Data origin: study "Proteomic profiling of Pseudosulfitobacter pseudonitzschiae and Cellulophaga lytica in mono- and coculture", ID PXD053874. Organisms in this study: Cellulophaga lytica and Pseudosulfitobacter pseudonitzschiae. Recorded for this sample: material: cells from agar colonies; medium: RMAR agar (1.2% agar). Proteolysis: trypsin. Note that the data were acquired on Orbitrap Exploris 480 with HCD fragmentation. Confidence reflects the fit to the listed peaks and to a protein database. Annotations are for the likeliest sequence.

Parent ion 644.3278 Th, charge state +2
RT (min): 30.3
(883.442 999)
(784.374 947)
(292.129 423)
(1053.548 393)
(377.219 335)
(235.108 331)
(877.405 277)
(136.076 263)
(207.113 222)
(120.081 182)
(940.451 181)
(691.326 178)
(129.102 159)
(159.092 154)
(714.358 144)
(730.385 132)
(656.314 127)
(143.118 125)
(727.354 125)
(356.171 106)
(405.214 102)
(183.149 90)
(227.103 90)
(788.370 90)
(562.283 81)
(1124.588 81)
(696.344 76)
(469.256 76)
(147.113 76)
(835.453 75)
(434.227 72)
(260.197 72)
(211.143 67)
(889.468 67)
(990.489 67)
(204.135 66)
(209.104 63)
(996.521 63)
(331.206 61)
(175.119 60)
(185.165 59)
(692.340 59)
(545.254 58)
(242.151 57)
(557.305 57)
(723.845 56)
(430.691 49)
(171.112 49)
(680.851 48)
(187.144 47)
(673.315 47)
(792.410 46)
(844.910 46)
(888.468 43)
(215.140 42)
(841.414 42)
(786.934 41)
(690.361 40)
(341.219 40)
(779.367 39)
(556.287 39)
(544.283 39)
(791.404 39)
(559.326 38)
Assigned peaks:
  120.081 imm(F)
  136.076 imm(Y)
  143.118 internal-GI-CO
  171.112 internal-GI
  175.119 y1+
  207.113 a2+
  235.108 b2+
  242.151 internal-AGI
  292.129 b3+
  341.219 internal-AGIV
  377.219 a4+
  405.214 b4+
  656.314 y5+
  727.354 y6+
  784.374 y7+
  883.442 y8+
  996.521 y9+
  1053.548 y10+
  1124.588 y11+
What it could be: {"YAGIVGAYNGFR": "99%"}
Modifications: none; Calculated monoisotopic mass: 1286.6408 Da; Mass error: +0.2 ppm; Bond coverage: 8 of 11; Species: Cellulophaga lytica; Order not shown by the fragments: Y8-F11
Likely also present: AHFLSTGPEIWEQTEGK, charge 3, m/z 643.99; its peaks: y1+ 147.113, y2+ 204.135, b2+ 209.104, b3+ 356.171, y4+ 434.227, b4+ 469.256, b5+ 556.287, y5+ 562.283, y6+ 691.326, b7+ 714.358, y7+ 877.405, b9+ 940.451, y8+ 990.489